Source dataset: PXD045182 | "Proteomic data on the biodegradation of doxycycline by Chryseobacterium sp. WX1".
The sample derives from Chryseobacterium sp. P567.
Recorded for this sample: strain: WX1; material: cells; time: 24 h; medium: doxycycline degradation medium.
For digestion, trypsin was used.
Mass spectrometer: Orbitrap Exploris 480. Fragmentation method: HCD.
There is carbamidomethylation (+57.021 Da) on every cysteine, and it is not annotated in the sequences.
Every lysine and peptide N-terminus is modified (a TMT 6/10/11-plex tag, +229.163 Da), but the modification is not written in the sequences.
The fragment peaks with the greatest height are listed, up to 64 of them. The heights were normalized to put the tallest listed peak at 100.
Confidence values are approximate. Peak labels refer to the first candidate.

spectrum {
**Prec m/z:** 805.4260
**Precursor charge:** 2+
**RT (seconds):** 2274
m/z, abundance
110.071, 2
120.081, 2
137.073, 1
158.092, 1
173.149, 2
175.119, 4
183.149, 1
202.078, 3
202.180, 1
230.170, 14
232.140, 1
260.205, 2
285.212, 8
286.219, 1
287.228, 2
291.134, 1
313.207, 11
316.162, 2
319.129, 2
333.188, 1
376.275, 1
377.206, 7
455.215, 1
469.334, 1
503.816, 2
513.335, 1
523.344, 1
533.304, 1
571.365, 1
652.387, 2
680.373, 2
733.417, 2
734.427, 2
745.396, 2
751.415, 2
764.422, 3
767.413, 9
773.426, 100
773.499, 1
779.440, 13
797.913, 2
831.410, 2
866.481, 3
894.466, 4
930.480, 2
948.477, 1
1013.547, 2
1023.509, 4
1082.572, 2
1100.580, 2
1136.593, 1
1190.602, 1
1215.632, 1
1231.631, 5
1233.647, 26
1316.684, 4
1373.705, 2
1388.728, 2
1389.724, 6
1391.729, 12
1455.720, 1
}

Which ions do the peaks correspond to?
| m/z | ion |
|---|---|
| 175.119 | y1 |
| 232.140 | y2 |
| 333.188 | y3 |
| 533.304 | y5 |
| 680.373 | y6 |
| 779.440 | y7 |
| 894.466 | y8 |
| 1023.509 | y9 |
| 1136.593 | y10 |
| 1233.647 | y11 |
| 377.206 | b1 |
| 831.410 | b5 |
| 930.480 | b6 |
| 158.092 | y1-NH3 |
| 316.162 | y3-NH3 |
| 1215.632 | y11-H2O |
| 523.344 | b3-CH4SO |
| 652.387 | b4-CH4SO |
| 767.413 | b5-CH4SO |
| 866.481 | b6-CH4SO |
| 1013.547 | b7-CH4SO |
| 1100.580 | b8-CH4SO |
| 773.426 | p-CH4SO++ |
| 455.215 | internal-PIED |
| 120.081 | immonium F |
| 230.170 | tag ion |

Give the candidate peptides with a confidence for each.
{"M(ox)PIEDVFSITGR": 0.99}

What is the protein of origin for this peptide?
Elongation factor Tu (tuf, A0A1Z3W546, Chryseobacterium indologenes), residues 221 to 232; it is shared, with other genes numbering 1.

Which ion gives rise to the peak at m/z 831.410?
The ion b5 accounts for m/z 831.410: the first 5 residues (MPIED), charge 1+.

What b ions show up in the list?
b1, b5 and b6.

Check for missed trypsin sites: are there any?
None present.